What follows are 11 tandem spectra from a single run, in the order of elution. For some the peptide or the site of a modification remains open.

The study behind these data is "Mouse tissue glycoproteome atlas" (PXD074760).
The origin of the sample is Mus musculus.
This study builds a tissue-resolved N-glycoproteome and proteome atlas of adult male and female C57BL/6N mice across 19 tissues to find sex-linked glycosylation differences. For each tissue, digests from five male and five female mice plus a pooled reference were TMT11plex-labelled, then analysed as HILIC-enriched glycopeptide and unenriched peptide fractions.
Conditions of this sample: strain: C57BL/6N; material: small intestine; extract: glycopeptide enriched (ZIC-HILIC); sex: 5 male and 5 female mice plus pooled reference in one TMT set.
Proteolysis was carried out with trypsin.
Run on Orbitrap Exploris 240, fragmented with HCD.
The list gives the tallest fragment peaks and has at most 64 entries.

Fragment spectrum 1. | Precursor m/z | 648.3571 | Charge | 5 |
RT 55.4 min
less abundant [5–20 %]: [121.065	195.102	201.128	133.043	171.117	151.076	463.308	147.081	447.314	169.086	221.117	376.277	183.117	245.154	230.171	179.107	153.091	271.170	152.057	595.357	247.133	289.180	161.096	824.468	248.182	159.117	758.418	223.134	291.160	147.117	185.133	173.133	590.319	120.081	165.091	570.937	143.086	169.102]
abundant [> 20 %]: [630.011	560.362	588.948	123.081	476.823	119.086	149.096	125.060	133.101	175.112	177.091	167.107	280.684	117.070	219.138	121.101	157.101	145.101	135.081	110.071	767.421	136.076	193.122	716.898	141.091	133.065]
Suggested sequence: [+229.1629]-TVC[+57.0215]IEK[+229.1629]NETLGGTC[+57.0215]LNVGC[+57.0215]IPSK[+229.1629]
Confidence: strong, 90%
Formula: C129[13C]12H240N33[15N]3O43S3; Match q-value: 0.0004; Stretches of unproven order: T1-C3, I4-K6, N7-E8, L10-I20
Fragment assignments: 376.277 y1 | 463.308 y2 | 560.362 y3 | 280.684 y3(2+) | 590.319 b3 | 595.357 b6(2+) | 716.898 b8(2+) | 767.421 b9(2+) | 758.418 b9-H2O(2+) | 133.043 Imm-C(cam) | 230.171 whole tag

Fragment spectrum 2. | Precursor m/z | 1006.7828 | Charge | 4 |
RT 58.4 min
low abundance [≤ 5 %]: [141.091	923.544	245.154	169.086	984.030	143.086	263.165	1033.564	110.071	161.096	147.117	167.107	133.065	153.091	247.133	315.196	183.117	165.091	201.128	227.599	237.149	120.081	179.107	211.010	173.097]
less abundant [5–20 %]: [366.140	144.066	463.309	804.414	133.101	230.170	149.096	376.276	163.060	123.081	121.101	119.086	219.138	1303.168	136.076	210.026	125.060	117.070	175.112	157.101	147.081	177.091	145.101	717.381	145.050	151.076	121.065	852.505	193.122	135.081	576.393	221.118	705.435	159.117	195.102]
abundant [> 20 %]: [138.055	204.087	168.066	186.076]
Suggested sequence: [+229.1629]-YLSEVASGENK[+229.1629]QTTVSNSQQAYQEAFEISK[+229.1629]
Confidence: strong, 90%
Formula: C167[13C]12H282N41[15N]3O60; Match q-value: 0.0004; Stretches of unproven order: Y1-T14, S16-E24
Fragment assignments: 376.276 y1 | 463.309 y2 | 576.393 y3 | 705.435 y4 | 852.505 y5 | 923.544 y6 | 984.030 b14(2+) | 1033.564 b15(2+) | 120.081 Imm-F | 136.076 Imm-Y | 230.170 whole tag

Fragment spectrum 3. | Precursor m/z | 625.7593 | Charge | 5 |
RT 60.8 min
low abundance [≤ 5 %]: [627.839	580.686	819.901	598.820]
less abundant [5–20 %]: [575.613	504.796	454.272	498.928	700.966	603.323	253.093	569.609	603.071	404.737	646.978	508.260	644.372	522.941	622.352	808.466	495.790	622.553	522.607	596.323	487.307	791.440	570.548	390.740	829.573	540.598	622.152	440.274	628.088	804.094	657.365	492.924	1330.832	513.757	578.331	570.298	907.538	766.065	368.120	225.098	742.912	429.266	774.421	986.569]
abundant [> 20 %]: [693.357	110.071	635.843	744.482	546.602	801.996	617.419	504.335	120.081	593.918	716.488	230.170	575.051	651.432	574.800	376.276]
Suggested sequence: [+229.1629]-RGFAFVTFDDHDSVDK[+229.1629]IVIQK[+229.1629]
Confidence: very strong, 99%
Formula: C135[13C]12H229N32[15N]3O39; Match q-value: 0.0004; Stretches of unproven order: R1-F5
Fragment assignments: 376.276 y1 | 504.335 y2 | 617.419 y3 | 716.488 y4 | 829.573 y5 | 593.918 y6(2+) | 651.432 y7(2+) | 700.966 y8(2+) | 744.482 y9(2+) | 801.996 y10(2+) | 580.686 y11(3+) | 657.365 y13(3+) | 808.466 b5 | 404.737 b5(2+) | 907.538 b6 | 454.272 b6(2+) | 504.796 b7(2+) | 578.331 b8(2+) | 635.843 b9(2+) | 693.357 b10(2+) | 508.260 b11(3+) | 546.602 b12(3+) | 575.613 b13(3+) | 646.978 b15(3+) | 766.065 b16(3+) | 487.307 y2-NH3 | 644.372 b4-NH3 | 791.440 b5-NH3 | 495.790 b7-H2O(2+) | 622.152 p-H2O(5+) | 622.352 p-NH3(5+) | 225.098 DH-CO internal | 253.093 DH internal | 368.120 DDH internal | 110.071 Imm-H | 120.081 Imm-F | 230.170 whole tag | 622.553 p-NH3(5+) 13C

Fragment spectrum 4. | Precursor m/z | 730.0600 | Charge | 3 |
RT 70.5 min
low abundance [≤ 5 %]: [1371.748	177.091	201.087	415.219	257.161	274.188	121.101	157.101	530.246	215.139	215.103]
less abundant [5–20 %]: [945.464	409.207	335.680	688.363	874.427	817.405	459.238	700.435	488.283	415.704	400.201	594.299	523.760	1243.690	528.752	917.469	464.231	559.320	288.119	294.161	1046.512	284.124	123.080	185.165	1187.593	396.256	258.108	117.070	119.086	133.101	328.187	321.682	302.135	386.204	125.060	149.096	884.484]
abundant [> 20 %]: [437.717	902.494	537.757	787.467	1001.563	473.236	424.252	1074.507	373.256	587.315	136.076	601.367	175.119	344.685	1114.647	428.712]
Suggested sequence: [+229.1629]-GHYTEGAELVDSVLDVVR
Confidence: very strong, 99%
Formula: C93[13C]4H155N24[15N]O32; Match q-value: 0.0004; Stretches of unproven order: G1-H2
Fragment assignments: 175.119 y1 | 274.188 y2 | 373.256 y3 | 488.283 y4 | 601.367 y5 | 700.435 y6 | 787.467 y7 | 902.494 y8 | 1001.563 y9 | 1114.647 y10 | 1243.690 y11 | 1371.748 y13 | 424.252 b2 | 587.315 b3 | 294.161 b3(2+) | 688.363 b4 | 344.685 b4(2+) | 817.405 b5 | 409.207 b5(2+) | 874.427 b6 | 437.717 b6(2+) | 945.464 b7 | 473.236 b7(2+) | 1074.507 b8 | 537.757 b8(2+) | 1187.593 b9 | 594.299 b9(2+) | 257.161 y2-NH3 | 884.484 y8-H2O | 335.680 b4-H2O(2+) | 400.201 b5-H2O(2+) | 428.712 b6-H2O(2+) | 464.231 b7-H2O(2+) | 528.752 b8-H2O(2+) | 396.256 a2 | 559.320 a3 | 917.469 a7 | 1046.512 a8 | 201.087 AE internal | 215.103 VD internal | 258.108 EGA internal | 284.124 VDS-H2O internal | 288.119 TEG internal | 302.135 VDS internal | 328.187 LVD internal | 415.219 LVDS internal | 136.076 Imm-Y

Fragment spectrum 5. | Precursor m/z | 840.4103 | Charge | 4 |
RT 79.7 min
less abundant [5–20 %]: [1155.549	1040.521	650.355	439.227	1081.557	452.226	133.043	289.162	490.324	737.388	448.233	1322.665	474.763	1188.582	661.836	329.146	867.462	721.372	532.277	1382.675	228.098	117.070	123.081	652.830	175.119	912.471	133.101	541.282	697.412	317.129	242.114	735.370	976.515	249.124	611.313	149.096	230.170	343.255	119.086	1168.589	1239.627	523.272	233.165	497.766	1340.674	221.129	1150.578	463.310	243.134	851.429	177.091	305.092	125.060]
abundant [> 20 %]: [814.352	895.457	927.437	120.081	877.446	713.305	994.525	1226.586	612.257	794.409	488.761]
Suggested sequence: [+229.1629]-LFC[+57.0215]SGTVSSATFLESC[+57.0215]GVADLITTC[+57.0215]YGGR
Confidence: very strong, 99%
Formula: C141[13C]4H229N36[15N]O48S3; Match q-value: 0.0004; Stretches of unproven order: F12-C16, G17-V18
Fragment assignments: 175.119 y1 | 289.162 y3 | 452.226 y4 | 612.257 y5 | 713.305 y6 | 814.352 y7 | 927.437 y8 | 1040.521 y9 | 1155.549 y10 | 1226.586 y11 | 1382.675 y13 | 343.255 b1 | 490.324 b2 | 650.355 b3 | 737.388 b4 | 794.409 b5 | 895.457 b6 | 994.525 b7 | 1081.557 b8 | 1168.589 b9 | 1239.627 b10 | 1340.674 b11 | 877.446 b6-H2O | 976.515 b7-H2O | 1150.578 b9-H2O | 1322.665 b11-H2O | 867.462 a6 | 221.129 TF-CO internal | 243.134 LE internal | 249.124 TF internal | 305.092 C[+57.0215]SG internal | 317.129 C[+57.0215]GV internal | 120.081 Imm-F | 133.043 Imm-C(cam) | 230.170 whole tag

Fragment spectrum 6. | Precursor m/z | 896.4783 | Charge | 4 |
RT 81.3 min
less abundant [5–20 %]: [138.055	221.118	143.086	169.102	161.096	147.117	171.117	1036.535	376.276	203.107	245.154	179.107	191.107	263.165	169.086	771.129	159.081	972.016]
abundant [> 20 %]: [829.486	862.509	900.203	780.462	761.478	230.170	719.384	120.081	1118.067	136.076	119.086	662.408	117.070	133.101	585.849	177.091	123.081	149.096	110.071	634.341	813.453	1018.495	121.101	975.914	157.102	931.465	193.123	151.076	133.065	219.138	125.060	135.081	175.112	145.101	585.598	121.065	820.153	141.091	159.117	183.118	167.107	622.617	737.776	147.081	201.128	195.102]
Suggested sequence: [+229.1629]-ITAFVPNDGC[+57.0215]LNFIEENDEVLVAGFGRK[+229.1629]
Confidence: weak, 60%
Fragment assignments: 376.276 y1 | 662.408 b4 | 761.478 b5 | 120.081 Imm-F | 230.170 whole tag

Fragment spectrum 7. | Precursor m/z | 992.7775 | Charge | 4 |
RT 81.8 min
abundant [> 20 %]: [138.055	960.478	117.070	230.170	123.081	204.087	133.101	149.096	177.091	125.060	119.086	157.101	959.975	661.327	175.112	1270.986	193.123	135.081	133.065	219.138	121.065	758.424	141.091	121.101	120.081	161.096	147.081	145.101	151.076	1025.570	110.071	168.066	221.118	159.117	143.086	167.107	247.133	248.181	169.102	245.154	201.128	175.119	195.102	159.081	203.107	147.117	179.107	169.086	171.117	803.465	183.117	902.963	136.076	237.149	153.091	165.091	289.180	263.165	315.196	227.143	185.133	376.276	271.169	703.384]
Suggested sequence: [+229.1629]-ATIGADFLTK[+229.1629]EVMVDDRLVTMQIWDTAGQER
Confidence: weak, 60%
Fragment assignments: 175.119 y1 | 661.327 y6 | 959.975 y16(2+) | 758.424 b6 | 803.465 b11(2+) | 1025.570 b15(2+) | 120.081 Imm-F | 230.170 whole tag | 960.478 y16(2+) 13C

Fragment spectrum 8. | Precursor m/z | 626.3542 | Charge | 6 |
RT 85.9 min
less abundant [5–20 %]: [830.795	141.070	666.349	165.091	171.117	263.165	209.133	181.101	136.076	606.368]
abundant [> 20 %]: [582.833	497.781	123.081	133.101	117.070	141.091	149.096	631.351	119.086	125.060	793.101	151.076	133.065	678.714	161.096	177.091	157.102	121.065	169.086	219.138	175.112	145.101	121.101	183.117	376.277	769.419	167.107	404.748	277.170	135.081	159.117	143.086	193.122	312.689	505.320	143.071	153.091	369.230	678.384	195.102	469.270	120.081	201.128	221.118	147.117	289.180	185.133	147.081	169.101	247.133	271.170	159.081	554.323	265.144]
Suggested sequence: [+229.1629]-VSHALAEGLGVIAC[+57.0215]IGEK[+229.1629]LDEREAGITEK[+229.1629]
Confidence: very strong, 99%
Formula: C155[13C]12H281N40[15N]3O51S; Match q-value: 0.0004; Stretches of unproven order: V1-H3, C14-I15, G16-D20, E21-I26
Fragment assignments: 376.277 y1 | 505.320 y2 | 606.368 y3 | 631.351 y9(2+) | 678.384 y14(3+) | 769.419 y16(3+) | 793.101 y17(3+) | 830.795 y18(3+) | 277.170 b3(2+) | 312.689 b4(2+) | 369.230 b5(2+) | 404.748 b6(2+) | 469.270 b7(2+) | 497.781 b8(2+) | 554.323 b9(2+) | 582.833 b10(2+) | 678.714 y14(3+) 13C

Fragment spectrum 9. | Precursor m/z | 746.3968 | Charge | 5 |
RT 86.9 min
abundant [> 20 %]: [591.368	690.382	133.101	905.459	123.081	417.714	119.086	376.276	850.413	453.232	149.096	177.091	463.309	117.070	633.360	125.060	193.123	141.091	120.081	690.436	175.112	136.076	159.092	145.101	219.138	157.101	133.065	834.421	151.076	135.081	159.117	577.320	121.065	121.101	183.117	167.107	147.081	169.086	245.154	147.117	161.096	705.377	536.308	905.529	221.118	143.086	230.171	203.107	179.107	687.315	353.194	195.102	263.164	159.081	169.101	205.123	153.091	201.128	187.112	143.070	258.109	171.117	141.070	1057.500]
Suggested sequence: [+229.1629]-EAFQEALAAAGDK[+229.1629]LVVVDFSATWC[+57.0215]GPC[+57.0215]K[+229.1629]
Confidence: strong, 90%
Formula: C159[13C]12H266N37[15N]3O48S2; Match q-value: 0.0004; Stretches of unproven order: E1-F3, L7-W23
Fragment assignments: 376.276 y1 | 536.308 y2 | 633.360 y3 | 690.382 y4 | 850.413 y5 | 577.320 b3 | 705.377 b4 | 834.421 b5 | 905.459 b6 | 120.081 Imm-F | 159.092 Imm-W | 230.171 whole tag

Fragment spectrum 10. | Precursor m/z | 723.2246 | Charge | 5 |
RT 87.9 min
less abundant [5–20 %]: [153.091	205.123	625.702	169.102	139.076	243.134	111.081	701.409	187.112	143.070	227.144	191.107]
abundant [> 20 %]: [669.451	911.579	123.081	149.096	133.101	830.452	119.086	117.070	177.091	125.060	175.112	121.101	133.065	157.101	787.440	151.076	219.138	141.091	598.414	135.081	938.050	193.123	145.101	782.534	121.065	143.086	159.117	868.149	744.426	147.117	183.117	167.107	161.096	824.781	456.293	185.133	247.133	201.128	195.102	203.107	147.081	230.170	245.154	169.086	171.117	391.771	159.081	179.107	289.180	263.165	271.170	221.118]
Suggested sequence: [+229.1629]-IAIAALEVLEEENLAENADK[+229.1629]MGAILRK[+229.1629]
Confidence: strong, 90%
Formula: C151[13C]12H278N37[15N]3O48S; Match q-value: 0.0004; Stretches of unproven order: I1-A4, N13-L14, A15-K27
Fragment assignments: 938.050 y13(2+) | 625.702 y13(3+) | 701.409 y15(3+) | 744.426 y16(3+) | 787.440 y17(3+) | 830.452 y18(3+) | 868.149 y19(3+) | 598.414 b4 | 669.451 b5 | 782.534 b6 | 911.579 b7 | 230.170 whole tag

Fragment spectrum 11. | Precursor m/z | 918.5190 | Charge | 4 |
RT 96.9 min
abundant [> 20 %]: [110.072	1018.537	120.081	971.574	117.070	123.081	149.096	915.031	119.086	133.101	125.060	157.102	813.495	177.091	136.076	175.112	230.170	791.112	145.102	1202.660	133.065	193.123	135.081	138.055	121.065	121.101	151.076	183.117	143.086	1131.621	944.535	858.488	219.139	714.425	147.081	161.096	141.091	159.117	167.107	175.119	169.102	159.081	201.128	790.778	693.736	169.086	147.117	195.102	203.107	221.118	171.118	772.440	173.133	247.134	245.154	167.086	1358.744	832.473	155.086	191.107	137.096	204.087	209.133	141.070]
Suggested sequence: [+229.1629]-LIEEVMIGEDK[+229.1629]LIHFSGVALGEAC[+57.0215]TIVLR
Confidence: very strong, 99%
Formula: C159[13C]8H278N38[15N]2O47S2; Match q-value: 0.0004; Stretches of unproven order: L1-E4, I7-K11, F15-S16, G21-E22, A23-L28
Fragment assignments: 175.119 y1 | 832.473 y7 | 1018.537 y9 | 1131.621 y10 | 1202.660 y11 | 1358.744 y13 | 714.425 b4 | 813.495 b5 | 944.535 b6 | 858.488 b11(2+) | 915.031 b12(2+) | 971.574 b13(2+) | 693.736 b14(3+) | 790.778 b17(3+) | 110.072 Imm-H | 120.081 Imm-F | 230.170 whole tag | 791.112 b17(3+) 13C